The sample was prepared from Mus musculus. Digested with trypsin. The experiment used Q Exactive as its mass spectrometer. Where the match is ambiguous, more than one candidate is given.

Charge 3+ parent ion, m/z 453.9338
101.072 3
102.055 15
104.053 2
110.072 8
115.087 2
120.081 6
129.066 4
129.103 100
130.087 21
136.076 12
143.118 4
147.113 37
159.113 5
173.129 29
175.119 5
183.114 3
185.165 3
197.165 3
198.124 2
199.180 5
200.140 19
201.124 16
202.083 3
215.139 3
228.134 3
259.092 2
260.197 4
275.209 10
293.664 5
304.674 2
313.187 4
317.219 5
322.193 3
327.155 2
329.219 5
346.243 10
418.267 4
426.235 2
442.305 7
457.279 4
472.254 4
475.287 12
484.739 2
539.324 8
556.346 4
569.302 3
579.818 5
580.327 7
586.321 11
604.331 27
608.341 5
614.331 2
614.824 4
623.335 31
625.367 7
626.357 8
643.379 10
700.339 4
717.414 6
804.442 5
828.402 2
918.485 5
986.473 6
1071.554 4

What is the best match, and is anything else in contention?
KSLLNSLEEAKK, probability 0.99

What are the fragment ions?
y1-H2O	129.10
y1	147.11
y5	604.33
y1-NH3	130.09
imm. E	102.06
y4	475.29
y5-H2O	586.32
y3	346.24
b6	643.38
y2	275.21
b6-NH3	626.36
b5-NH3	539.32
b6-H2O	625.37
b4	442.31
y6	717.41
y5-H2O²⁺	293.66
y8	918.49
y7	804.44
b3	329.22
b5	556.35
b6-H2O²⁺	313.19
y4-H2O	457.28
b6²⁺	322.19
b2-H2O	198.12